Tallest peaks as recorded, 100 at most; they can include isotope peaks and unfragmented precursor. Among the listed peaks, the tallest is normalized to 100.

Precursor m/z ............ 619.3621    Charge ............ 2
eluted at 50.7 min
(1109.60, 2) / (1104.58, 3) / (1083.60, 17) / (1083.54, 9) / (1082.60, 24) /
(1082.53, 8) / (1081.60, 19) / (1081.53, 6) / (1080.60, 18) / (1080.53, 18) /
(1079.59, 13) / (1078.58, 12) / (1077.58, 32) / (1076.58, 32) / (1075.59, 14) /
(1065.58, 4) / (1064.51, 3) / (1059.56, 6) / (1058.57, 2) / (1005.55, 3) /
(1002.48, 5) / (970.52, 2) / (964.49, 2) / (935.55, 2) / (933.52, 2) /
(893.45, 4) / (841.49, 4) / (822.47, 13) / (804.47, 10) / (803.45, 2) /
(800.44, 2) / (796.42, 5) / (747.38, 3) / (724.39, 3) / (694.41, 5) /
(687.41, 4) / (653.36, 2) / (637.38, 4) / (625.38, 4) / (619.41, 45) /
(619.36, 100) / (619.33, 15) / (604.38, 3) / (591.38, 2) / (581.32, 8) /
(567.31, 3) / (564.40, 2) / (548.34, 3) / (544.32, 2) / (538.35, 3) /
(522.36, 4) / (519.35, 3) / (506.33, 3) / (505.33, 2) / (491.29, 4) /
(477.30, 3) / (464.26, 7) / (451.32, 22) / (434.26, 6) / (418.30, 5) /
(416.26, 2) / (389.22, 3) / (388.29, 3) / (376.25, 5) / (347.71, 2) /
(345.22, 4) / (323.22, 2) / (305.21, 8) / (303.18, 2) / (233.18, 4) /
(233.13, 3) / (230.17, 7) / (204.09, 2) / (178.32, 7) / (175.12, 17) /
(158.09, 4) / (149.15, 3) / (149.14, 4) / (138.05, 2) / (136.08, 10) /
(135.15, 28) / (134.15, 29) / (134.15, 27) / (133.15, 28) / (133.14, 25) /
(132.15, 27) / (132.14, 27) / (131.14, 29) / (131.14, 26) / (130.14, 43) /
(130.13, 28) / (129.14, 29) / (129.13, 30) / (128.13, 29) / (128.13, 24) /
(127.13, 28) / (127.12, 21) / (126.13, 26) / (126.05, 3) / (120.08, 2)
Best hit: [TMTpro]-EFIQLAGR
Conf.: 0.99
Chemical formula: C50[13C]7H93N13[15N]2O15 | Monoisotopic mass: 1236.7151 Da | Precursor mass error: -4.4 ppm | Matched intensity: 58% | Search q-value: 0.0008 | Source protein: Protein VAC14 homolog (VAC14, Q08AM6) | Position in protein: 284-291 | Observed mass: 1236.710 Da | Order not fixed by the main ion series: A6-G7
Fragment assignments: y1 at 175.12, y3 at 303.18, y4 at 416.26, y5 at 544.32, y7 at 804.47, b1 at 434.26, b2 at 581.32, b3 at 694.41, b4 at 822.47, b5 at 935.55, y1-NH3 at 158.09, prec^2 at 619.36, Imm-F at 120.08, cleaved tag at 305.21, reporter ion at 126.13, reporter ion at 127.12, reporter ion at 127.13, reporter ion at 128.13, reporter ion at 128.13, reporter ion at 129.13, reporter ion at 129.14, reporter ion at 130.13, reporter ion at 130.14, reporter ion at 131.14, reporter ion at 131.14, reporter ion at 132.14, reporter ion at 132.15, reporter ion at 133.14, reporter ion at 133.15, reporter ion at 134.15, reporter ion at 134.15, reporter ion at 135.15

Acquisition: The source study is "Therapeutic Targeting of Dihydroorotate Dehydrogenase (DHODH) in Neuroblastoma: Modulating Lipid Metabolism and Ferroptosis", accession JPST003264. The analysed material came from Homo sapiens. The sample: strain: SK-N-BE(2)C; material: cells; medium: DMEM with 10% fetal bovine serum; mixed conditions: Regorafenib vs DMSO vehicle, DHODH shRNA knockdown vs LacZ control; fraction: fraction 7. The protease used was trypsin. Which instrument and fragmentation? Orbitrap Fusion Lumos and HCD.